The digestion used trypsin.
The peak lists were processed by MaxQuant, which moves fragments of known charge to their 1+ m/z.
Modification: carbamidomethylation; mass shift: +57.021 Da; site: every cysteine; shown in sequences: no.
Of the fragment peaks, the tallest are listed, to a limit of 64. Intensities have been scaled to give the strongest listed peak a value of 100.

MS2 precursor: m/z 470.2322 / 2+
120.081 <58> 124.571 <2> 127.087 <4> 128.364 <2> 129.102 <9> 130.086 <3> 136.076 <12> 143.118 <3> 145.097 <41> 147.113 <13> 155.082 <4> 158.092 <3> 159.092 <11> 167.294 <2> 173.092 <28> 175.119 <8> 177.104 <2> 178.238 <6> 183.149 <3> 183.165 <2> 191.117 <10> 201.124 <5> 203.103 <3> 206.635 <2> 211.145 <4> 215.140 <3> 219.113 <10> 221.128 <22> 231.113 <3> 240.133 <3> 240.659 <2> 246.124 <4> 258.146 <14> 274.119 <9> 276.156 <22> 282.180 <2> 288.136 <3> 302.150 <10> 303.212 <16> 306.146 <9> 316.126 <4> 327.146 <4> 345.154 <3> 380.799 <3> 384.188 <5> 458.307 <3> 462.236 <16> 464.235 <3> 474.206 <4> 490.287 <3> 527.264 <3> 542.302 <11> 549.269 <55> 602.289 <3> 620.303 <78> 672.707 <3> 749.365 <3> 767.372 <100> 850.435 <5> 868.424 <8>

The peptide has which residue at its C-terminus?
Lysine [K].

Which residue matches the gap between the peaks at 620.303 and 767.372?
The spacing comes out at 147.069. That corresponds to phenylalanine (F), residue mass 147.068.

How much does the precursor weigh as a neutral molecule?
Mass (neutral) 938.450 Da, computed as (m/z − 1.00728) × 2.

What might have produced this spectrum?
ATFASWEK
P(correct): 0.99

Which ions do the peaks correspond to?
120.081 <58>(imm. F) 124.571 <2>(?) 127.087 <4>(?) 128.364 <2>(?) 129.102 <9>(y1-H2O+) 130.086 <3>(y1-NH3+) 136.076 <12>(?) 143.118 <3>(?) 145.097 <41>(a2+) 147.113 <13>(y1+) 155.082 <4>(b2-H2O+) 158.092 <3>(?) 159.092 <11>(imm. W) 167.294 <2>(?) 173.092 <28>(b2+) 175.119 <8>(?) 177.104 <2>(?) 178.238 <6>(?) 183.149 <3>(?) 183.165 <2>(?) 191.117 <10>(internal FA-CO) 201.124 <5>(?) 203.103 <3>(?) 206.635 <2>(?) 211.145 <4>(?) 215.140 <3>(?) 219.113 <10>(internal FA) 221.128 <22>(?) 231.113 <3>(?) 240.133 <3>(?) 240.659 <2>(?) 246.124 <4>(internal SW-CO) 258.146 <14>(y2-H2O+) 274.119 <9>(internal SW) 276.156 <22>(y2+) 282.180 <2>(?) 288.136 <3>(internal FAS-H2O) 302.150 <10>(b3-H2O+) 303.212 <16>(?) 306.146 <9>(internal FAS) 316.126 <4>(?) 327.146 <4>(internal ASW-H2O) 345.154 <3>(internal ASW) 380.799 <3>(?) 384.188 <5>(y6++) 458.307 <3>(?) 462.236 <16>(y3+) 464.235 <3>(?) 474.206 <4>(?) 490.287 <3>(?) 527.264 <3>(?) 542.302 <11>(?) 549.269 <55>(y4+) 602.289 <3>(y5-H2O+) 620.303 <78>(y5+) 672.707 <3>(?) 749.365 <3>(y6-H2O+) 767.372 <100>(y6+) 850.435 <5>(?) 868.424 <8>(y7+)

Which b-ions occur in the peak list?
b2.

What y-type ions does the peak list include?
y1, y2, y3, y4, y5, y6 and y7.